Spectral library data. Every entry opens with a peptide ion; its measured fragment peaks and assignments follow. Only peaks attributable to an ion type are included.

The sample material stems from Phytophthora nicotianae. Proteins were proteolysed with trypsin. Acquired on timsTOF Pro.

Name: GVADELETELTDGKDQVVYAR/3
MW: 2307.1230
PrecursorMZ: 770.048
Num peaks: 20
454.197 2 b(5)-H2O
472.207 6 b(5)
508.285 4 y(4)
585.291 3 b(6)
714.335 4 b(7)
718.020 14 y(19)+++
853.921 2 y(15)-NH3++
862.431 17 y(15)++
983.498 10 y(17)++
1035.572 3 y(9)
1041.012 4 y(18)++
1493.757 3 y(13)
1594.809 29 y(14)
1836.939 38 y(16)
2045.969 2 b(19)-NH3
2081.016 45 y(18)
2134.028 12 b(20)
2152.051 100 y(19)
2251.106 4 y(20)
2308.141 95 parent
Conf.: 99%

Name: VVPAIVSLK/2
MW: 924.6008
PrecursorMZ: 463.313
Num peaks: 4
446.295 6 y(4)
559.384 13 y(5)
630.422 19 y(6)
727.474 100 y(7)
Conf.: 99%

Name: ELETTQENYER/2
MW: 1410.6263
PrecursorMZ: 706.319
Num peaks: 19
215.142 5 a(2)
354.169 7 b(3)-H2O
372.179 15 b(3)
455.213 21 b(4)-H2O
467.227 7 y(3)
473.224 12 b(4)
581.272 20 y(4)
585.257 18 y(9)++
693.283 8 y(5)-NH3
697.313 21 parent-H2O++
697.813 32 parent-NH3++
710.311 65 y(5)
831.371 6 b(7)
838.369 100 y(6)
922.391 5 y(7)-NH3
939.418 92 y(7)
945.423 5 b(8)
1040.465 87 y(8)
1169.506 63 y(9)
Conf.: 99%